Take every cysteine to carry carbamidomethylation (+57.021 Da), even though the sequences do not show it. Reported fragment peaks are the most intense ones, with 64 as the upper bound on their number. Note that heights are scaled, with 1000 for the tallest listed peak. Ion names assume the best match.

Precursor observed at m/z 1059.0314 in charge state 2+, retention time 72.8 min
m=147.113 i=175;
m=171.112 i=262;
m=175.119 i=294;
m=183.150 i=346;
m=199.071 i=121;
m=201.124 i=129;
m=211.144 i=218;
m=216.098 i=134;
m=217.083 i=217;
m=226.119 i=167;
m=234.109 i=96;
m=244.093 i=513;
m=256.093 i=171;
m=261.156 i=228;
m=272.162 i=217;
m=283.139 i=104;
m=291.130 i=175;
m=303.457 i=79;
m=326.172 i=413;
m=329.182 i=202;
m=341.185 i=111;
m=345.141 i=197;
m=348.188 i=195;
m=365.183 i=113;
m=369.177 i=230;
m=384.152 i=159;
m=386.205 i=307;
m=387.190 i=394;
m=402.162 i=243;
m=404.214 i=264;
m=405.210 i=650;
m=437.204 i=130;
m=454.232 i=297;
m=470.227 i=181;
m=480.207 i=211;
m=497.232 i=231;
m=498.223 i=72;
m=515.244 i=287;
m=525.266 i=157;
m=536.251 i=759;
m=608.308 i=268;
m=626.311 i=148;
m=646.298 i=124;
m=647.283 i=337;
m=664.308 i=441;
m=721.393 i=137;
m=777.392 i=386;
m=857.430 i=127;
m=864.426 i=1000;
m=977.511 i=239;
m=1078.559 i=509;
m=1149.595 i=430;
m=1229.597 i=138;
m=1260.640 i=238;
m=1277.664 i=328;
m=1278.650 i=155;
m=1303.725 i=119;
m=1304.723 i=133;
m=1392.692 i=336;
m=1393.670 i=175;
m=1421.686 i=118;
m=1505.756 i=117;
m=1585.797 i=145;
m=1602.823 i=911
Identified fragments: {"y1+": 147.113, "y2+": 261.156, "y3+": 348.188, "y4+": 405.210, "y5+": 536.251, "y6+": 664.308, "y7+": 777.392, "y8+": 864.426, "y9+": 977.511, "y10+": 1078.559, "y11+": 1149.595, "y12+": 1277.664, "y13+": 1392.692, "y14+": 1505.756, "y15+": 1602.823, "b2+": 171.112, "b3+": 272.162, "b4+": 387.190, "b5+": 515.244, "y6-H2O+": 646.298, "y6-NH3+": 647.283, "y12-NH3+": 1260.640, "y15-NH3+": 1585.797, "y16-NH3++": 857.430, "b4-H2O+": 369.177, "b5-H2O+": 497.232, "b5-NH3+": 498.223, "int(PL-CO)": 183.150, "int(TD-H2O)": 199.071, "int(IS)": 201.124, "int(PL)": 211.144, "int(DQ-CO)": 216.098, "int(TD)": 217.083, "int(QP)": 226.119, "int(DQ)": 244.093, "int(PLD)": 326.172, "int(SLQ)": 329.182, "int(TDQ)": 345.141, "int(GTDQ)": 402.162, "int(DQPL)": 454.232, "int(PLDQA)": 525.266}
Best hit: LGTDQPLDQATISLQMGSNK (prob. 99%)
Mods: none; Explained intensity: 77%; Bonds covered: 18 of 19; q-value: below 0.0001; Organism: Felis catus; Neutral mass: 2116.048 Da; Order taken from the database: L1-G2

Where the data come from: Organism of origin: Felis catus. Recorded for this sample: material: brain tissue; health: healthy. The enzyme used for digestion was trypsin. Acquisition details: instrument Q Exactive HF, fragmentation HCD.